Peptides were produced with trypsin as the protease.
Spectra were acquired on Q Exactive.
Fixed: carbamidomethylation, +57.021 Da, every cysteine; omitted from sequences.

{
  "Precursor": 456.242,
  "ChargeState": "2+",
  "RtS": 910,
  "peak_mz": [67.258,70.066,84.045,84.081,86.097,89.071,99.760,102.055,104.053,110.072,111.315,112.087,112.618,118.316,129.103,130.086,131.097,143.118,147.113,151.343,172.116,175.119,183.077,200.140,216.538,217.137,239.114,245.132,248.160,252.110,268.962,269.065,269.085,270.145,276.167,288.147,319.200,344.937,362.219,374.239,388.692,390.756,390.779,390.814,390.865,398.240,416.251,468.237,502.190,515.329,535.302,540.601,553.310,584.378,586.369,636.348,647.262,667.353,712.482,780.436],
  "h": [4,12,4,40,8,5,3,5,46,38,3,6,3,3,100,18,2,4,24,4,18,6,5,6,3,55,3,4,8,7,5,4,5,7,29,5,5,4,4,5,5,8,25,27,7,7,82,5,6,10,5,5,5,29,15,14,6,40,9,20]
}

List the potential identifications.
- MLNHPATK - 99%

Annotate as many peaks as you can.
70.07	P immonium
84.08	K-NH3 immonium
86.10	L/I immonium
104.05	M immonium
110.07	H immonium
129.10	y1-H2O+
130.09	y1-NH3+
147.11	y1+
217.14	a2+
245.13	b2+
248.16	y2+
252.11	NH internal
270.15	PAT internal
319.20	y3+
398.24	y4-H2O+
416.25	y4+
535.30	y5-H2O+
553.31	y5+
667.35	y6+
780.44	y7+